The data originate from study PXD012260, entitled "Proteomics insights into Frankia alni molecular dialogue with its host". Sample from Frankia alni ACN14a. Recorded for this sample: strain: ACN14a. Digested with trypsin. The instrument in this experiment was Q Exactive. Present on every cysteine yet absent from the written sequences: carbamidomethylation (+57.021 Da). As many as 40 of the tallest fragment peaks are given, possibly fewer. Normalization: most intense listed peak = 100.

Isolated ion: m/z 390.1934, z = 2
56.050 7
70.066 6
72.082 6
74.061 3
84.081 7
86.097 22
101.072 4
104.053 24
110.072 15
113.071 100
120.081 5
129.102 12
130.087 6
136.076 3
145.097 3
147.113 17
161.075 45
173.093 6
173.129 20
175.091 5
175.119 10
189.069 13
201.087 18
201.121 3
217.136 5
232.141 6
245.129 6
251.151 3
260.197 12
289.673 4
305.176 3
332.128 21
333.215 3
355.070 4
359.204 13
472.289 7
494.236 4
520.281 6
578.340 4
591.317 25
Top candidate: GMAEMLK
How sure: 98%
Modifications: none
Calculated monoisotopic mass: 778.3717 Da
Explained intensity: 43%
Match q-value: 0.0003
Protein's organism: Frankia alni
Precursor neutral mass: 778.372 Da
Peak assignments: {"147.113": "y1", "260.197": "y2", "520.281": "y4", "591.317": "y5", "189.069": "b2", "129.102": "y1-H2O", "130.087": "y1-NH3", "161.075": "a2", "332.128": "MAE internal", "84.081": "imm. K-NH3", "86.097": "imm. L/I", "104.053": "imm. M"}